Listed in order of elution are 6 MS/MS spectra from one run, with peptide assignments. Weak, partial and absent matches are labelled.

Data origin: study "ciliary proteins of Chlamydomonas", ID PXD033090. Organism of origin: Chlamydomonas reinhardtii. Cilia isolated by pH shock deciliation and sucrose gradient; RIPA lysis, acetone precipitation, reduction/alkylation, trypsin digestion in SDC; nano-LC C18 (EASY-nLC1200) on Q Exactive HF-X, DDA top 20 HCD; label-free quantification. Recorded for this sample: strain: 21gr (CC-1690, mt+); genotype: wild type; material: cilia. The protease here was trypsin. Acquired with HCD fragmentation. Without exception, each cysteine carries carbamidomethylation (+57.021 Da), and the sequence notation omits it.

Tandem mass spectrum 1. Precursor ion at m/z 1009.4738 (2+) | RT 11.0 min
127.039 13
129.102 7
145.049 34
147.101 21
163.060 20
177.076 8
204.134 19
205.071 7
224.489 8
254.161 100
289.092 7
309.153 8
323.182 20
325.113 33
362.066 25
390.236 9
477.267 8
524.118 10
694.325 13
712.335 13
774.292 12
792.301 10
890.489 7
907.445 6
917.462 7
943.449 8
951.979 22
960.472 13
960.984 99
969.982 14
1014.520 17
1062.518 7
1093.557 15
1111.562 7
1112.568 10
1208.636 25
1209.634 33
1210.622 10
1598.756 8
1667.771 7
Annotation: no assignments
Likeliest peptide: unknown

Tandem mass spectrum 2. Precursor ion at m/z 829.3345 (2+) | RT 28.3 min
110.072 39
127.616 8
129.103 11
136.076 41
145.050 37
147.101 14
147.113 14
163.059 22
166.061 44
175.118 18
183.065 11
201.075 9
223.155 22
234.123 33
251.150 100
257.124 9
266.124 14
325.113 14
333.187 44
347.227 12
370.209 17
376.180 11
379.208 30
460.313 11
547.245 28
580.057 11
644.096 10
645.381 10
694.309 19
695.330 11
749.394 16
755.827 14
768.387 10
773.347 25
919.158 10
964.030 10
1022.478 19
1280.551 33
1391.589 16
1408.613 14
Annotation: no assignments
Likeliest peptide: none found

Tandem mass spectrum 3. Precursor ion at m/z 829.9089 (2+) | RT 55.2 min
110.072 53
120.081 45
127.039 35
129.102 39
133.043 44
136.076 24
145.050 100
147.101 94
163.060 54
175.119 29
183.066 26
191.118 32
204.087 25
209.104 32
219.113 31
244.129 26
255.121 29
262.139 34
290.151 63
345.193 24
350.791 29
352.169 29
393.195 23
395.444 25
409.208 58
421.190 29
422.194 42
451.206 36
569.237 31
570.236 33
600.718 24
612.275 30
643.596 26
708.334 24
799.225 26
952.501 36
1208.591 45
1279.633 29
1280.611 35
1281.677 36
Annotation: 175.119 y1 +R | 952.501 y8 | 1208.591 y10 +QQ | 1279.633 y11 +A | 451.206 b5 | 110.072 imm H | 136.076 imm Y
Likeliest peptide: GGQHAQQAIEMYVAR (medium, 65%)

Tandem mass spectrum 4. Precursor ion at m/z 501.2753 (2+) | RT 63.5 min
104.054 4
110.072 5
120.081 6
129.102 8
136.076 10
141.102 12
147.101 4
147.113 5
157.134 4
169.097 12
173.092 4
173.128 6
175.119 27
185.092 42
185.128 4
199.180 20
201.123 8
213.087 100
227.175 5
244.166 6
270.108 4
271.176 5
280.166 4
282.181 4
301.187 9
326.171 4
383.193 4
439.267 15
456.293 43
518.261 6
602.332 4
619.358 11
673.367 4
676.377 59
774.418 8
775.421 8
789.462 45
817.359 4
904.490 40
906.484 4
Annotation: no assignments
Likeliest peptide: unknown

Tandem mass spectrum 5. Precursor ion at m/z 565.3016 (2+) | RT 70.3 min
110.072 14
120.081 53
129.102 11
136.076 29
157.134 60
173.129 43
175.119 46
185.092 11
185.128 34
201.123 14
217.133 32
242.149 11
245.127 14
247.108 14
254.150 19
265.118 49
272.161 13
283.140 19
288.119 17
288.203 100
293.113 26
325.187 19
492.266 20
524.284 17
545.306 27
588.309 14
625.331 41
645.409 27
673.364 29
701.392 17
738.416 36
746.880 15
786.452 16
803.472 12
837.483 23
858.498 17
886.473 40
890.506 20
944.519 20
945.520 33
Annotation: 175.119 y1 +R | 524.284 y4 +YVS | 625.331 y5 +T | 738.416 y6 +L | 837.483 y7 +V | 293.113 b2 +EY | 245.127 y2-17 | 492.266 y8-17^2+ | 588.309 b5-18 | 265.118 a2 | 136.076 imm Y
Likeliest peptide: EYVLTYVSR (fairly high, 90%)
Order taken from the database: E1-Y2, Y6-S8
Apparently also in the isolation window: ALSAIQGLAER (2+), giving 185.128 b2 | 272.161 b3 | 545.306 y5 | 673.364 y6 | 786.452 y7 | 944.519 y9

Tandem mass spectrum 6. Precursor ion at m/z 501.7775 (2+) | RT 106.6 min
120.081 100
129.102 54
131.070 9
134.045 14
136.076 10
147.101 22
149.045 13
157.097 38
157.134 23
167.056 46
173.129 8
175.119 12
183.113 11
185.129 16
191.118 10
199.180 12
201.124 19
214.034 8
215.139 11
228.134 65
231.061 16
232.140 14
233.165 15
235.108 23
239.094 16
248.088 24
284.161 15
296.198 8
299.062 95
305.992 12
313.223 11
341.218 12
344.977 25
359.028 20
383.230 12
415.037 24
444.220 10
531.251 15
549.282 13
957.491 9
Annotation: 134.045 y1 +D | 248.088 y2 +N | 157.097 b2 +GV | 228.134 b3 +A | 341.218 b4 +L | 231.061 y2-17 | 129.102 a2 | 313.223 a4
Likeliest peptide: GVALITSLND (fairly high, 85%)
Order taken from the database: G1-V2, I5-L8